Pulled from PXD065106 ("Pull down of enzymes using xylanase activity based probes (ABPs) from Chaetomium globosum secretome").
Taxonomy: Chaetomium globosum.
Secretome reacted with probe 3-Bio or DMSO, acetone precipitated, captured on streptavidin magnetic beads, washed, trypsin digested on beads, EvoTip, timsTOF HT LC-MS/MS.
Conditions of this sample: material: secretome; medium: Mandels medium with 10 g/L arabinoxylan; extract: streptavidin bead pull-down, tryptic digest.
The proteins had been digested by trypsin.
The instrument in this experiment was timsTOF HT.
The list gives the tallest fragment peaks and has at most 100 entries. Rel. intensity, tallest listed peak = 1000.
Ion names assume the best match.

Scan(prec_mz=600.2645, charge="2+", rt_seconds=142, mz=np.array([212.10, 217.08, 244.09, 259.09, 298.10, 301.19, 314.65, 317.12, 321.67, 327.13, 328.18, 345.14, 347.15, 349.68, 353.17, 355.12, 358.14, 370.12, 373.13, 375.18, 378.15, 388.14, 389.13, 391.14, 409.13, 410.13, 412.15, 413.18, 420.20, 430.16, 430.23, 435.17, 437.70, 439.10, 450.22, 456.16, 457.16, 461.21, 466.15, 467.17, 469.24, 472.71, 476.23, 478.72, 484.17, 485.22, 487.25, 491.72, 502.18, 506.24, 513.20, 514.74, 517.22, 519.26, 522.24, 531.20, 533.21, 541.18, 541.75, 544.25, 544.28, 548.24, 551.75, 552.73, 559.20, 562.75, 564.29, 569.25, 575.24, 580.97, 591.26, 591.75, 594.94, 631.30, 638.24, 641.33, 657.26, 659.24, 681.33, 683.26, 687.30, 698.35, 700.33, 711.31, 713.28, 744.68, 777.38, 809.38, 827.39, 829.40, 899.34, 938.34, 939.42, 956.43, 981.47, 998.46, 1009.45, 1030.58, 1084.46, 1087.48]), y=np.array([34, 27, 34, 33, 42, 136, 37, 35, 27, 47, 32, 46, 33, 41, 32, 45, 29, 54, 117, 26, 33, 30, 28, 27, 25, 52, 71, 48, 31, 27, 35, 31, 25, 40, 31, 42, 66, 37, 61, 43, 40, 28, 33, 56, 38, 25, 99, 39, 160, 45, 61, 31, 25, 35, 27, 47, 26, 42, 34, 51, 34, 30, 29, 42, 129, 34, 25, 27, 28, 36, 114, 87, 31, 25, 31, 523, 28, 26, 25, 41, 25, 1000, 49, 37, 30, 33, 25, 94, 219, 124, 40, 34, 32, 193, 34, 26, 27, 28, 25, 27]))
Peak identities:
y3 +GPK	301.19
y4 +E	430.23
y5 +G	487.25
y6 +G	544.28
y7 +P	641.33
y8 +G	698.35
y8(2+)	349.68
y9 +E	827.39
y10 +E	956.43
y10(2+)	478.72
b3 +GGE	244.09
b4 +E	373.13
b5 +E	502.18
b6 +G	559.20
b8 +PG	713.28
b10 +GE	899.34
y5-H2O	469.24
y8-NH3	681.33
y9-H2O	809.38
y10-NH3	939.42
y12-H2O(2+)	562.75
b4-H2O	355.12
b5-H2O	484.17
b6-H2O	541.18
b7-H2O	638.24
b11-H2O	938.34
a6	531.20
p-H2O(2+)	591.26
p-NH3(2+)	591.75
int. GPG	212.10
int. EE	259.09
Peptide: GGEEEGPGGEGPK
Confidence in the match: confident, 99%
Mods: none; Share of listed intensity explained: 59%; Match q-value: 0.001; Protein match: Proteasome alpha-type subunits domain-containing protein (CHGG_10407, Q2GNP7); Position in protein: 147-159; Neutral mass: 1198.514 Da; Stretches of unproven order: G1-E3, G11-K13